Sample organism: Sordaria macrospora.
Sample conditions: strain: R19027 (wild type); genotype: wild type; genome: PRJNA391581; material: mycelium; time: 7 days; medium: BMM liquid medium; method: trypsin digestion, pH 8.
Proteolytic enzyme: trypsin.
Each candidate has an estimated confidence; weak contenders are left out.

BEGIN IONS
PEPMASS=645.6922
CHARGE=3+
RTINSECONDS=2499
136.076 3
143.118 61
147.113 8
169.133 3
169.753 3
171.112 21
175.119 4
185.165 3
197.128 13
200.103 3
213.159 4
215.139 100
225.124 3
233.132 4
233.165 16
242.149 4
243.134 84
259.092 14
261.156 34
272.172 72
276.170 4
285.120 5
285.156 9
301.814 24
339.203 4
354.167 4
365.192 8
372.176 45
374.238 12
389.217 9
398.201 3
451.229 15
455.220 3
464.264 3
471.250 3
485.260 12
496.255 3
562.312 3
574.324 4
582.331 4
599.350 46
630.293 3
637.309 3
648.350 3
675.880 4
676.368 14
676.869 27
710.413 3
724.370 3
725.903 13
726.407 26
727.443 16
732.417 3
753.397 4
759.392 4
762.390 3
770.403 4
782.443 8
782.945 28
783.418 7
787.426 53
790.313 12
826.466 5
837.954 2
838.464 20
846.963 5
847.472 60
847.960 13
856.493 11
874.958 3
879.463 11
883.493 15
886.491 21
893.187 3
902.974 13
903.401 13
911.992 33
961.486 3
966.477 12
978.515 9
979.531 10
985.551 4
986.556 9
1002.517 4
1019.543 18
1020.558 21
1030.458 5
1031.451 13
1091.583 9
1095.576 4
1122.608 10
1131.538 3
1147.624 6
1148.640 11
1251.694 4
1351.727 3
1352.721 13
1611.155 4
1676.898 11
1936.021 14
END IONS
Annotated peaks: 147.113 = y1 +K, 261.156 = y2 +N, 374.238 = y3 +I, 599.350 = y5 +PQ, 727.443 = y6 +K, 856.493 = y7 +E, 1019.543 = y8 +Y, 1147.624 = y9 +K, 574.324 = y9++, 1351.727 = y11 +GF, 676.368 = y11++, 725.903 = y12++ +V, 782.443 = y13++ +L, 846.963 = y14++ +E, 243.134 = b2 +LE, 372.176 = b3 +E, 485.260 = b4 +L, 837.954 = b14++, 582.331 = y5-NH3, 710.413 = y6-NH3, 838.464 = y7-H2O, 1002.517 = y8-NH3, 902.974 = y15-NH3++, 225.124 = b2-H2O, 354.167 = b3-H2O, 770.403 = b7-H2O, 215.139 = a2, 339.203 = PQI internal, 496.255 = GFKY internal, 136.076 = imm. Y
Proposed peptide: LEELVGFKYEKPQINK
Reliability: 99%
Modifications: none | Calculated mass: 1934.0513 Da | Explained intensity: 38% | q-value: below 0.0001 | Measured neutral mass: 1934.055 Da | Order taken from the database: L1-E2, G6-F7, P12-Q13